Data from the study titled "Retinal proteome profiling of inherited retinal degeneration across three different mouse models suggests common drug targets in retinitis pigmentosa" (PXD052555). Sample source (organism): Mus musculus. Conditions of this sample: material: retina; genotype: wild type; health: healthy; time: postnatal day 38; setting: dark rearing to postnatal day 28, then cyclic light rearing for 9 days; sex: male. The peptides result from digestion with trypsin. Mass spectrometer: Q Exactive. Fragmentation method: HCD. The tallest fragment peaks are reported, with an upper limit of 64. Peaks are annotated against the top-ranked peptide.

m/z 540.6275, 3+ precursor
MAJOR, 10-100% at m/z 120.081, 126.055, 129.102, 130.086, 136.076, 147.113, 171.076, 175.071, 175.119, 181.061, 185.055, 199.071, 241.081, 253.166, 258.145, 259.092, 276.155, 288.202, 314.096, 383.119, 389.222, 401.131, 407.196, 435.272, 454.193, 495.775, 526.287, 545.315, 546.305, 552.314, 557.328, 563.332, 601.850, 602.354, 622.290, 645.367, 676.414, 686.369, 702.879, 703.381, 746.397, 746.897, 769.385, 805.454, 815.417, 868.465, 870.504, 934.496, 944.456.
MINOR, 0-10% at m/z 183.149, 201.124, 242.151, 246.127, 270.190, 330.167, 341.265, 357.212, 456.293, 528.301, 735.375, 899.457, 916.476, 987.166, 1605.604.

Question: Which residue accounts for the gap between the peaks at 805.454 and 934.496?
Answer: The gap amounts to 129.042; the matching residue is glutamate (E) at residue mass 129.043.

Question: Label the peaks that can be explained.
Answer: y1 +R 175.119, y2 +L 288.202, y3 +F 435.272, y4 +Q 563.332, y5 +I 676.414, y6 +E 805.454, y7 +E 934.496, y12(2+) 746.397, b3 +KVE 357.212, b5 +SL 557.328, b6 +E 686.369, b7 +E 815.417, b8 +E 944.456, y2-18 270.190, y4-17 546.305, internal ESL 330.167, Imm-F 120.081, y12(2+) M+1 746.897

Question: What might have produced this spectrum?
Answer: {"KVESLEEEIQFLR": "99%"}

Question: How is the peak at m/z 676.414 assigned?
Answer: The ion observed at m/z 676.414 is y5. It represents the last 5 residues (IQFLR), charge 1+.